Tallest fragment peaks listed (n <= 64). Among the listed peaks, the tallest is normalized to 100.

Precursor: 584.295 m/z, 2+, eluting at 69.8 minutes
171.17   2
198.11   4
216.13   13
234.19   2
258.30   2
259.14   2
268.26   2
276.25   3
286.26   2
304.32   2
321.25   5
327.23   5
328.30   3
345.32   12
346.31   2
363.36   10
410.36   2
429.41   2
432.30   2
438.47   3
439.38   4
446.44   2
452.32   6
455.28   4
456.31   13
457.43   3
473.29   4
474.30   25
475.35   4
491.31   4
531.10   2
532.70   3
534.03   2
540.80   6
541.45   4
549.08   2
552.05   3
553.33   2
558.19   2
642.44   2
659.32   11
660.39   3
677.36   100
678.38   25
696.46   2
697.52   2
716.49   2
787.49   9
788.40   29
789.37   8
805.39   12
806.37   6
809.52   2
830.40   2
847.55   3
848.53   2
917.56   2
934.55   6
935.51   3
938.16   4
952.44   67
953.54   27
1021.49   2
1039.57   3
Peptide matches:
#1 SKFQPQMSSK: highly likely
Elemental formula: C50H82N14O16S | Calculated mass: 1166.5754 Da | Cleavages seen: 8 of 9 | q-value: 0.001 | From protein: Acrosomal protein KIAA1210 (KIAA1210, Q9ULL0) | Position in protein: 1340-1349 | Species: Homo sapiens
Peak identities:
171.17   2 = n/a
198.11   4 = b2-18
216.13   13 = b2
234.19   2 = y2
258.30   2 = n/a
259.14   2 = n/a
268.26   2 = n/a
276.25   3 = n/a
286.26   2 = n/a
304.32   2 = y3-17
321.25   5 = y3
327.23   5 = n/a
328.30   3 = n/a
345.32   12 = b3-18
346.31   2 = n/a
363.36   10 = b3
410.36   2 = n/a
429.41   2 = n/a
432.30   2 = n/a
438.47   3 = n/a
439.38   4 = n/a
446.44   2 = n/a
452.32   6 = y4
455.28   4 = n/a
456.31   13 = n/a
457.43   3 = n/a
473.29   4 = b4-18
474.30   25 = b4-17
475.35   4 = b4-17 13C
491.31   4 = b4
531.10   2 = n/a
532.70   3 = n/a
534.03   2 = n/a
540.80   6 = y9^2+
541.45   4 = n/a
549.08   2 = n/a
552.05   3 = n/a
553.33   2 = n/a
558.19   2 = n/a
642.44   2 = n/a
659.32   11 = y6-18
660.39   3 = n/a
677.36   100 = y6
678.38   25 = y6 13C
696.46   2 = n/a
697.52   2 = n/a
716.49   2 = b6
787.49   9 = y7-18
788.40   29 = y7-17
789.37   8 = y7-17 13C
805.39   12 = y7
806.37   6 = y7 13C
809.52   2 = n/a
830.40   2 = n/a
847.55   3 = b7
848.53   2 = b7 13C
917.56   2 = b8-17
934.55   6 = n/a
935.51   3 = n/a
938.16   4 = n/a
952.44   67 = y8
953.54   27 = y8 13C
1021.49   2 = b9
1039.57   3 = n/a

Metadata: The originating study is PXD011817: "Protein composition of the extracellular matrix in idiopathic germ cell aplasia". Organism(s): Homo sapiens. Conditions of this sample: material: testis decellularized extracellular matrix; clinical group: idiopathic non-obstructive azoospermia; extract: urea/thiourea/CHAPS/Zwittergent solubilized ECM proteins, tryptic FASP digest. Digestion of the proteins employed trypsin. Instrument for these spectra: LTQ Orbitrap. Expect fragment mass errors of up to 0.5 m/z.